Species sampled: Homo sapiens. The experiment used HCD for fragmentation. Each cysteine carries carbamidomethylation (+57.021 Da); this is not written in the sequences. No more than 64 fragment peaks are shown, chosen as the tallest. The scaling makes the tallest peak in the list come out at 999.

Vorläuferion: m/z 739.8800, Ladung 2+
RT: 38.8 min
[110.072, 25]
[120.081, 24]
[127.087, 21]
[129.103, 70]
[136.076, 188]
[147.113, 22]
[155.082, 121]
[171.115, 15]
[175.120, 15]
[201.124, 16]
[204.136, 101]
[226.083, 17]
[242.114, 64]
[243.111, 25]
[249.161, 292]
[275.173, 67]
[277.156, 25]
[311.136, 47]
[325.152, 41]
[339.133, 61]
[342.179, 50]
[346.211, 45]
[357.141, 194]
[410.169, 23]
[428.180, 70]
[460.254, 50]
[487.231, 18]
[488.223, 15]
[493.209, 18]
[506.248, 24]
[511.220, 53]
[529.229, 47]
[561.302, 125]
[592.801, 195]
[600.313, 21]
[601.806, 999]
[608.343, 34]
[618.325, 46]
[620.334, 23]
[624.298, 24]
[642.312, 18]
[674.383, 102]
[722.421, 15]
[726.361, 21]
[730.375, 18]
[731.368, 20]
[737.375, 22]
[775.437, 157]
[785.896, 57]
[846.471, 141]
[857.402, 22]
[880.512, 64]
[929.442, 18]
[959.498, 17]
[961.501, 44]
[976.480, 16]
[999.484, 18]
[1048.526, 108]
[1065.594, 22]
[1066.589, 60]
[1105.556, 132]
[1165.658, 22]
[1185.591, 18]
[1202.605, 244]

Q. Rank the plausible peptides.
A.
1. YIPGSN[Deamidated]ATLTNAAGK (prob. 99%)

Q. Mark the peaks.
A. y1 +K = 147.113, y2 +G = 204.136, y3 +A = 275.173, y4 +A = 346.211, y5 +N = 460.254, y6 +T = 561.302, y7 +L = 674.383, y8 +T = 775.437, y9 +A = 846.471, y10 +N[Deamidated] = 961.501, y11 +S = 1048.526, y12 +G = 1105.556, y13 +P = 1202.605, y13++ = 601.806, b2 +YI = 277.156, y1-H2O = 129.103, y13-NH3 = 1185.591, y13-H2O++ = 592.801, a2 = 249.161, precursor-NH3++ = 731.368, int(PG-CO) = 127.087, int(PG) = 155.082, int(PGS) = 242.114, int(PGSN[Deamidated]) = 357.141, int(PGSN[Deamidated]A) = 428.180, int(PGSN[Deamidated]AT) = 529.229, Y immonium = 136.076

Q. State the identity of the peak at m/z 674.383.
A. The ion observed at m/z 674.383 is y7. It represents the last 7 residues (LTNAAGK), charge 1+.